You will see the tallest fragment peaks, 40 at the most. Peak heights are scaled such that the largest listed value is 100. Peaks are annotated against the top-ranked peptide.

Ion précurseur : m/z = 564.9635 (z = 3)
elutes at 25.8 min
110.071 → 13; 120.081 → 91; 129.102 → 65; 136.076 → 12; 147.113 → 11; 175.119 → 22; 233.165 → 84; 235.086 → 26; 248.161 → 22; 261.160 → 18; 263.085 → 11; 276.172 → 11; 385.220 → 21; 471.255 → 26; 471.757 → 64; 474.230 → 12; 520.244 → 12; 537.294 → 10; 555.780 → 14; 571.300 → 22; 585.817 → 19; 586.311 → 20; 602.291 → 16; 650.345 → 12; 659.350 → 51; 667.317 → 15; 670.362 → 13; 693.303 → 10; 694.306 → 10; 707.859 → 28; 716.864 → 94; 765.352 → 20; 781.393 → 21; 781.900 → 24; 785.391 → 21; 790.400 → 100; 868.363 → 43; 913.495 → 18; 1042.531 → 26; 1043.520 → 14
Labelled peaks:
mz,ion
147.113,y_1 +K
248.161,y_2 +T
385.220,y_3 +H
571.300,y_4 +W
670.362,y_5 +V
785.391,y_6 +D
913.495,y_7 +K
1042.531,y_8 +E
585.817,y_9++ +K
659.350,y_10++ +F
716.864,y_11++ +D
790.400,y_12++ +F
261.160,b_2 +LF
129.102,y_1-H2O
650.345,y_10-H2O++
707.859,y_11-H2O++
781.393,y_12-H2O++
233.165,a_2
276.172,internal FK
520.244,internal DFKE
110.071,imm. H
120.081,imm. F
781.900,y_12-H2O++ iso1
Best candidate: LFDFKEKDVWHTK [99%]
Modifications: none
Elemental formula: C81H117N19O21
Calculated monoisotopic mass: 1691.8671 Da
Precursor error: +0.9 ppm
Intensity explained: 70%
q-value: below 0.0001
From protein: Glycoside hydrolase family 31 (Amuc_1008, B2UQU9)
Neutral mass: 1691.869 Da
Residues the ladder does not order: none

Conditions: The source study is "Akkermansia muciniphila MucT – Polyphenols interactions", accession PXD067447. The sample material stems from Akkermansia muciniphila ATCC BAA-835. Experimental condition: strain: MucT (ATCC BAA-835); material: cells; medium: basal medium; treatment: vehicle control; time: 12 h. Digestion enzyme: trypsin. Acquisition: HCD on Orbitrap Exploris 480.